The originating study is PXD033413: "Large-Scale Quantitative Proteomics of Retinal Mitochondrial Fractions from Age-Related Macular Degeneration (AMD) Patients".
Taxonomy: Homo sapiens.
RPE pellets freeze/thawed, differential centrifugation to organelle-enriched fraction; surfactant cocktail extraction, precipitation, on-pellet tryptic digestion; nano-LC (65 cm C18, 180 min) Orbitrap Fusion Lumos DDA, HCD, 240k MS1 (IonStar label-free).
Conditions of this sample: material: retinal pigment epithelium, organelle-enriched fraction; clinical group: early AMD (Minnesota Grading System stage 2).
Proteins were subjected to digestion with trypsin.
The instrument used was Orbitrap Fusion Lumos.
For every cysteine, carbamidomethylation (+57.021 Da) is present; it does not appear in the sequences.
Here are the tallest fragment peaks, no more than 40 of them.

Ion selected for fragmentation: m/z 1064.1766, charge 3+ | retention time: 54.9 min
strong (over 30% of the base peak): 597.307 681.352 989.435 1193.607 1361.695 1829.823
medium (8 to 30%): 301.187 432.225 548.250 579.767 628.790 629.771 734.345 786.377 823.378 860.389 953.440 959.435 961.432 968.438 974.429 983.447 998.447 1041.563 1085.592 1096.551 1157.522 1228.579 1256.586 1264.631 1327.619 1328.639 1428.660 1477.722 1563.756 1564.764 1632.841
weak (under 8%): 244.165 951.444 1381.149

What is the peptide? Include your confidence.
  SSEVWRDEPAVATGAASDPAPPGRPQEMGPK	0.99

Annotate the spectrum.
244.165 -> y2, 301.187 -> y3, 432.225 -> y4, 597.307 -> y11^2+, 628.790 -> b11^2+, 681.352 -> y13^2+, 734.345 -> b14-H2O^2+, 786.377 -> y7, 860.389 -> b7, 961.432 -> a8, 989.435 -> b8, 1096.551 -> y10, 1157.522 -> b10, 1193.607 -> y11, 1256.586 -> b11, 1264.631 -> y12, 1327.619 -> b12, 1361.695 -> y13, 1428.660 -> b13, 1563.756 -> y15, 1564.764 -> y15 isotope, 1829.823 -> b18